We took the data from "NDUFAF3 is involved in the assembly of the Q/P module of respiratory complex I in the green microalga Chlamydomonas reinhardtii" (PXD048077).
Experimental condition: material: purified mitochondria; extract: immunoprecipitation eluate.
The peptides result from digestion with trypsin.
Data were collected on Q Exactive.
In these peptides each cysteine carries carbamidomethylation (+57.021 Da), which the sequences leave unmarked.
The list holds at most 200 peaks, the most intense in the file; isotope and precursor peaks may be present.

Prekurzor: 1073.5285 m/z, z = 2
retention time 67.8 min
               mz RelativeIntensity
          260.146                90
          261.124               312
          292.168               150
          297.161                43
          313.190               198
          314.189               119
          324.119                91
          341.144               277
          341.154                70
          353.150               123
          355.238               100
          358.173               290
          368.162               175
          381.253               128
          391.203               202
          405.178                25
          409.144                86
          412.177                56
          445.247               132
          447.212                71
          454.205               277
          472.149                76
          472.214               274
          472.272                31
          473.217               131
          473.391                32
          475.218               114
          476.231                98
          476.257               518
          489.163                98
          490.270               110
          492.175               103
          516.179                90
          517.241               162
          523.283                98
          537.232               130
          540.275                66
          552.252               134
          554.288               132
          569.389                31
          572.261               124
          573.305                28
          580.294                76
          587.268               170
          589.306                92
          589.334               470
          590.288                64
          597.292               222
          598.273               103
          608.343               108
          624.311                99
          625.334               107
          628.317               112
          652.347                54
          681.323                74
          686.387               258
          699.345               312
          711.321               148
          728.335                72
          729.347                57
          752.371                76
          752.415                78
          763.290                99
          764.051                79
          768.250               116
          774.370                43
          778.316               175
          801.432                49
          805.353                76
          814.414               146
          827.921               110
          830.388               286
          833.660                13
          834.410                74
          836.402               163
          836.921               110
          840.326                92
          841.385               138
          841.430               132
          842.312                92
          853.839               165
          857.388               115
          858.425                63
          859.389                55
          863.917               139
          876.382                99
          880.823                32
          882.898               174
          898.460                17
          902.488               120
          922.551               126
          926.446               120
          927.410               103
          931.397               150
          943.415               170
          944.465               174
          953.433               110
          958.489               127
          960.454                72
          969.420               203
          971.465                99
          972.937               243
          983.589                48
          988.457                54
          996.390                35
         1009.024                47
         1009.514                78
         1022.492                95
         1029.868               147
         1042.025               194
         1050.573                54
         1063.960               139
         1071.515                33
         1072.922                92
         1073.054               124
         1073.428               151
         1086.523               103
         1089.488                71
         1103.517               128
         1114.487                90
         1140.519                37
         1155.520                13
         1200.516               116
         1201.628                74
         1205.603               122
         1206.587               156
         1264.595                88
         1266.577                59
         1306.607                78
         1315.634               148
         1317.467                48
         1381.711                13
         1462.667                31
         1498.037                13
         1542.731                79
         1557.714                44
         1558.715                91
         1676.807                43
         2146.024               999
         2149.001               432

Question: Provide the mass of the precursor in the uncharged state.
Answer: 2145.042 Da [(m/z − 1.00728) × 2].

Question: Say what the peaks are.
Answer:
- y2 +NQ, 261.124
- y3 +P, 358.173
- y4 +N, 472.214
- y6 +QV, 699.345
- y7 +M, 830.388
- y14, 1557.714
- b3 +NVV, 313.190
- b4 +Y, 476.257
- b5 +L, 589.334
- b6 +P, 686.387
- b9 +NTG, 958.489
- y3-NH3, 341.144
- y4-H2O, 454.205
- y8-NH3, 926.446
- b14-NH3, 1558.715
- internal MQVN, 473.217

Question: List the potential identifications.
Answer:
* NVVYLPNTGNMLMQVNPNQ (prob. 99%)

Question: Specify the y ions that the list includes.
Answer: y2, y3, y4, y6, y7 and y14.

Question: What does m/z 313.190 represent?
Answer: m/z 313.190 = b3; the first 3 residues (NVV), charge 1+.

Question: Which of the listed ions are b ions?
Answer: b3, b4, b5, b6 and b9.

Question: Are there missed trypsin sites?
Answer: No.